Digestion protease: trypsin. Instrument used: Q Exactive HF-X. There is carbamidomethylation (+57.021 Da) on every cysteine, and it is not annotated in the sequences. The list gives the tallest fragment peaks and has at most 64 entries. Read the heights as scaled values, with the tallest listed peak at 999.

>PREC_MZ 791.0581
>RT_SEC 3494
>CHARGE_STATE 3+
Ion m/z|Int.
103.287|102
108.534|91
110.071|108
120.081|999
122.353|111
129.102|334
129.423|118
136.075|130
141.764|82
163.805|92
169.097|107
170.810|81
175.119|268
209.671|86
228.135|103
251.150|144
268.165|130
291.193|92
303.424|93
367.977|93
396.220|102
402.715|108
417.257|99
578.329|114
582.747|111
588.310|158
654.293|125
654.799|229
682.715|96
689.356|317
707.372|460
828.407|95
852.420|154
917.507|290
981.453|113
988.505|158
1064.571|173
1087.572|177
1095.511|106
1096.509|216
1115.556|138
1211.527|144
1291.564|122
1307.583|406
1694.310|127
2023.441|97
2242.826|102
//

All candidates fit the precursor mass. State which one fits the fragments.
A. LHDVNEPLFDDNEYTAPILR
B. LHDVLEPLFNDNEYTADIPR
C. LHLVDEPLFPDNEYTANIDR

Final answer: C, LHLVDEPLFPDNEYTANIDR.

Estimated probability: 99%
Annotated peaks: y1 at 175.119, y5 at 588.310, y6 at 689.356, y7 at 852.420, y8 at 981.453, y9 at 1095.511, y11 at 1307.583, y11(2+) at 654.293, b2 at 251.150, b5 at 578.329, b6 at 707.372, b7(2+) at 402.715, b8 at 917.507, b9 at 1064.571, int NI at 228.135, immonium H at 110.071, immonium F at 120.081, immonium Y at 136.075